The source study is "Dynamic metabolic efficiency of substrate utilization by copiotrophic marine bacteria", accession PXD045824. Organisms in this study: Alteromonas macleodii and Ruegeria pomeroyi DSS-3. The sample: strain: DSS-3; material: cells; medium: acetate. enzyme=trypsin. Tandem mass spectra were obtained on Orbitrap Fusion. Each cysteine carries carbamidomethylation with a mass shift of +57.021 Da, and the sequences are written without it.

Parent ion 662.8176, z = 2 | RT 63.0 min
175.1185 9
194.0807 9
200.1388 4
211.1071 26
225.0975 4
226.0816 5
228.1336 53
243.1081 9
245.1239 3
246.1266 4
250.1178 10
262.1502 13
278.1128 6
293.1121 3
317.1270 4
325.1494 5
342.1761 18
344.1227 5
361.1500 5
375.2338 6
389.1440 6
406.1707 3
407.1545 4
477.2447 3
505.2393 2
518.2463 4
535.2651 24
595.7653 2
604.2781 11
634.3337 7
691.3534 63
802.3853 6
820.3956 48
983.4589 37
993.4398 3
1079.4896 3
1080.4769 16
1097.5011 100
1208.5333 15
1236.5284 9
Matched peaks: y1 (175.1185) | y2 (262.1502) | y3 (375.2338) | y4 (535.2651) | y5 (634.3337) | y6 (691.3534) | y7 (820.3956) | y8 (983.4589) | y9 (1097.5011) | b2 (228.1336) | b3 (342.1761) | b4 (505.2393) | y2-NH3 (245.1239) | y7-H2O (802.3853) | y9-H2O (1079.4896) | y9-NH3 (1080.4769) | y10-NH3 (1208.5333) | y10-H2O++ (604.2781) | b2-NH3 (211.1071) | b3-NH3 (325.1494) | a2 (200.1388) | a4 (477.2447) | internal QN (243.1081) | internal NY-CO (250.1178) | internal NY (278.1128) | internal YE (293.1121) | internal GVC (317.1270) | internal CIS (361.1500) | internal NYE-H2O (389.1440) | internal QNY (406.1707) | internal NYE (407.1545)
Possible identities:
1) VQNYEGVCISR (prob. 99%)
Elemental formula: C55H89N17O19S
Calculated mass: 1323.6241 Da
Error: -2.6 ppm
Share of listed intensity explained: 92%
Bond coverage: 9 of 10
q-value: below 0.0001
Source protein: Large ribosomal subunit protein bL19 (rplS, Q5LNE8)
Location: 42-52
Precursor neutral mass: 1323.621 Da
Residues whose order the peaks leave open: V1-Q2